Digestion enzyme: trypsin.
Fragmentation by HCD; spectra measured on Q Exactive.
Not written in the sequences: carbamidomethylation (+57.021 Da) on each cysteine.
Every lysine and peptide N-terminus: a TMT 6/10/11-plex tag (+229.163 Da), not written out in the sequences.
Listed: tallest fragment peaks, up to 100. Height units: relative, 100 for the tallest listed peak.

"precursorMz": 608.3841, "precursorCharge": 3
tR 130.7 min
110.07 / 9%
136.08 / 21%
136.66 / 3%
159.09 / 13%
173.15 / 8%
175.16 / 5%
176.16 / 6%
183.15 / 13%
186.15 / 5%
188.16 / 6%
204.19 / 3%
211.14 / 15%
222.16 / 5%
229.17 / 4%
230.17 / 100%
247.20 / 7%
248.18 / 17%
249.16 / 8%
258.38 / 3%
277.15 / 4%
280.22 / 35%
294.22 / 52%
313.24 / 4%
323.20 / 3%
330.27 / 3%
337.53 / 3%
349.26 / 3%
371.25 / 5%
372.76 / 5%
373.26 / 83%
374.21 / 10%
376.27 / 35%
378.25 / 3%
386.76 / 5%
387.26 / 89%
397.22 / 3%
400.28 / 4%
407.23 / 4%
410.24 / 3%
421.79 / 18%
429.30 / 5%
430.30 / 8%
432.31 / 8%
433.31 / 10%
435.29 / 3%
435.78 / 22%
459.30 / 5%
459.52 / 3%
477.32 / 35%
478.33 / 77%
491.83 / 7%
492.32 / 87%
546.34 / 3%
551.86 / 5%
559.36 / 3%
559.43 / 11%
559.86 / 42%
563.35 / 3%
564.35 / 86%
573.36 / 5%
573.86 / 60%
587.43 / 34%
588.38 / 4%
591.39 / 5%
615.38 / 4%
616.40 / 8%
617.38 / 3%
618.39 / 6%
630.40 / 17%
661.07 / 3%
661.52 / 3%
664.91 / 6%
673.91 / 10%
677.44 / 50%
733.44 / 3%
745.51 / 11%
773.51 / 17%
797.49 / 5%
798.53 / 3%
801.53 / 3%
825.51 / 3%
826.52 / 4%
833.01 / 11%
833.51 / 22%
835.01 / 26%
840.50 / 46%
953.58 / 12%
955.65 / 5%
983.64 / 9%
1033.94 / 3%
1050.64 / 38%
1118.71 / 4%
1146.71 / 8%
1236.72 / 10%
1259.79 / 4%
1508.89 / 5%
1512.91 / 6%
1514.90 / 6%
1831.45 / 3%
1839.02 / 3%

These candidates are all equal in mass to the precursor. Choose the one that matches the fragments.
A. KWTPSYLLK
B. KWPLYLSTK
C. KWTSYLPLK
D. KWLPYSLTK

B, which is KWPLYLSTK. Matched fragment ions of the b and y series: 7 for A, 20 for B, 7 for C and 16 for D.

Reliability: confident, 99%
Fragment ions: 376.27 y1+, 477.32 y2+, 564.35 y3+, 677.44 y4+, 840.50 y5+, 953.58 y6+, 1050.64 y7+, 1236.72 y8+, 587.43 b1+, 294.22 b1++, 773.51 b2+, 387.26 b2++, 435.78 b3++, 983.64 b4+, 492.32 b4++, 1146.71 b5+, 573.86 b5++, 1259.79 b6+, 630.40 b6++, 673.91 b7++, 546.34 y3-H2O+, 378.25 b2-H2O++, 664.91 b7-H2O++, 559.43 a1+, 745.51 a2+, 955.65 a4+, 1118.71 a5+, 183.15 PL-CO internal, 211.14 PL internal, 249.16 LY-CO internal, 277.15 LY internal, 374.21 PLY internal, 397.22 WPL internal, 136.08 Imm-Y, 159.09 Imm-W, 230.17 cleaved tag